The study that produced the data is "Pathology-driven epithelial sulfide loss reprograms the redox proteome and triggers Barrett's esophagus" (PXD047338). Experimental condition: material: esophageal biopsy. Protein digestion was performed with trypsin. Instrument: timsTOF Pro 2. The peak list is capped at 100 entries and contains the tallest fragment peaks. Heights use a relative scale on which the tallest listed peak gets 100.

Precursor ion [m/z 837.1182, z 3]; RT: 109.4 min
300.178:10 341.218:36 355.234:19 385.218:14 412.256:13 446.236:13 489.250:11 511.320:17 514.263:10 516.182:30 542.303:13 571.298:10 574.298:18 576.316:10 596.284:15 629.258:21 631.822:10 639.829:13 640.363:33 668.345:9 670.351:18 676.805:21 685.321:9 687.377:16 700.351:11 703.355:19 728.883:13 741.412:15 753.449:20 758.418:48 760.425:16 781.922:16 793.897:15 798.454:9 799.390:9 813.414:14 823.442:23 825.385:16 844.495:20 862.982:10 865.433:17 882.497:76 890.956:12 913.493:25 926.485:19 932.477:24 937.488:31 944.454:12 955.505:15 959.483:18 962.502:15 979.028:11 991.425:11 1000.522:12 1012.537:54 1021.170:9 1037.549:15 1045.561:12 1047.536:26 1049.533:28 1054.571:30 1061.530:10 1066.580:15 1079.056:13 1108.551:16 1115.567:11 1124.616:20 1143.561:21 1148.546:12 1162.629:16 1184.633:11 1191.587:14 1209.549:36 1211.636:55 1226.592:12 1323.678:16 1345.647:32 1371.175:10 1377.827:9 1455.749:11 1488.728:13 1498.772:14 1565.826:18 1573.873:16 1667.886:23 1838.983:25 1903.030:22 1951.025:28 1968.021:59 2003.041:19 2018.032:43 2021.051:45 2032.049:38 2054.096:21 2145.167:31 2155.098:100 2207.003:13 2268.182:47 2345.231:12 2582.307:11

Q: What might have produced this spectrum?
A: AAVLWEQKQPFSIEEIEVAPPK
ID confidence: 99%
Alternatives: none found

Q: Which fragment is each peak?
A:
- y3, 341.218
- b4, 355.234
- internal QKQ, 385.218
- y4, 412.256
- y5, 511.320
- internal EQKQ, 514.263
- b10(2+), 576.316
- y6, 640.363
- b6, 670.351
- y7, 753.449
- y8, 882.497
- b16-H2O(2+), 926.485
- b9-NH3, 1037.549
- b18(2+), 1049.533
- b9, 1054.571
- y10, 1124.616
- y11, 1211.636
- y13, 1455.749
- y14-H2O, 1565.826
- y17-H2O, 1951.025
- y18, 2155.098
- y19, 2268.182
- b21-H2O, 2345.231

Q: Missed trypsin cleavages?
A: 1 found, after K8.